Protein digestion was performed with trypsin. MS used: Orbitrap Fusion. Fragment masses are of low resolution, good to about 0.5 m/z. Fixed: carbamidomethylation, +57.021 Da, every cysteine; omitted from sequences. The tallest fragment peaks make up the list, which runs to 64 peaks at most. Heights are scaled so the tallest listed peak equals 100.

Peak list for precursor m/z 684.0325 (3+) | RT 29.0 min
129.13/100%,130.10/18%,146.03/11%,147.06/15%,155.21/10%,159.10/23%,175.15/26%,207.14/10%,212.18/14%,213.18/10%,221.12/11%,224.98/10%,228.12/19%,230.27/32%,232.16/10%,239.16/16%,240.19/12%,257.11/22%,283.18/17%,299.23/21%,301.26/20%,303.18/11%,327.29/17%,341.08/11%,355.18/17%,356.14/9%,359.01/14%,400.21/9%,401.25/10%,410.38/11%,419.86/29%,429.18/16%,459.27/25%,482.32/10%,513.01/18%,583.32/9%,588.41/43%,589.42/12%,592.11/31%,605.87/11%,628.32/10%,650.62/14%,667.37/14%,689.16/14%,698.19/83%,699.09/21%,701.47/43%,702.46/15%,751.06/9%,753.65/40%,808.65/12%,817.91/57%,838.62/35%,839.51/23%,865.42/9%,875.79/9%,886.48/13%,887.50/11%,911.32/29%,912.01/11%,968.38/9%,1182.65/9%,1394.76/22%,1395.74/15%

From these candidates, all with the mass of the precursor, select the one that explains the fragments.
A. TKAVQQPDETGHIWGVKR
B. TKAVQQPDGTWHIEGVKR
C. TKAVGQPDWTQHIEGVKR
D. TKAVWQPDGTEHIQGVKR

TKAVQQPDGTWHIEGVKR, listed as B. Matching b and y ions: 13 for A, 18 for B, 12 for C and 8 for D.

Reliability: 99%
Peak identities: imm. W (159.10); y1 (175.15); b2-H2O (212.18); b2 (230.27); b3-H2O (283.18); b3 (301.26); y2 (303.18); b4 (400.21); y7²⁺ (419.86); y4 (459.27); y8²⁺ (513.01); y5 (588.41); y5 iso1 (589.42); y10²⁺ (592.11); y17³⁺ (650.62); y12²⁺ (698.19); y6 (701.47); y6 iso1 (702.46); b7 or y13-NH3²⁺ (753.65); y7 (838.62); y7 iso1 (839.51); y15²⁺ (875.79); y16²⁺ (911.32); y10 (1182.65); y12 (1394.76); y12 iso1 (1395.74)